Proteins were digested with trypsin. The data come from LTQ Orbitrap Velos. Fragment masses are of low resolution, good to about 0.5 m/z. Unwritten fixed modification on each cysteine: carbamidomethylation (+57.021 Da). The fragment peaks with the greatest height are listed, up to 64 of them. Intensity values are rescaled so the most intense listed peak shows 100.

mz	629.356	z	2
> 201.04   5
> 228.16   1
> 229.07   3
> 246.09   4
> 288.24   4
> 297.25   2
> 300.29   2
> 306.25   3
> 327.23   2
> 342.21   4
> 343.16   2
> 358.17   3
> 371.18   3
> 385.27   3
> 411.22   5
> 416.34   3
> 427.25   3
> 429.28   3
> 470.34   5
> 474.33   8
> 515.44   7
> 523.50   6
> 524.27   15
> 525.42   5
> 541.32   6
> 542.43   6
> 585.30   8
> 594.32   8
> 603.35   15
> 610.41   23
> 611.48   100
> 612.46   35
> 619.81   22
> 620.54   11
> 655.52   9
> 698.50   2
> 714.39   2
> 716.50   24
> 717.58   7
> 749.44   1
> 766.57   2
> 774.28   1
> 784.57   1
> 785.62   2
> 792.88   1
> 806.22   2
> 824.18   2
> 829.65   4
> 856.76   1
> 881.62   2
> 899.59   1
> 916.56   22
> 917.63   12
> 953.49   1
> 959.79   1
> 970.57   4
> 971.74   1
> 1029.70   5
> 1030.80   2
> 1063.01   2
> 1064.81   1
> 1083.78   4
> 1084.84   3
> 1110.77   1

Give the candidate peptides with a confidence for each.
DLISILEDAIR 99%

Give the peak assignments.
b2: 229.07
y2: 288.24
b4-H2O: 411.22
b4: 429.28
y4: 474.33
y9++: 515.44
b5-H2O: 524.27
b5: 542.43
y5-H2O: 585.30
y5: 603.35
precursor-H2O++: 620.54
b6: 655.52
y6: 716.50
y6 13C: 717.58
b7-H2O: 766.57
b7: 784.57
y7: 829.65
y8: 916.56
y8 13C: 917.63
b9: 970.57
b9 13C: 971.74
y9: 1029.70
y9 13C: 1030.80
b10: 1083.78
b10 13C: 1084.84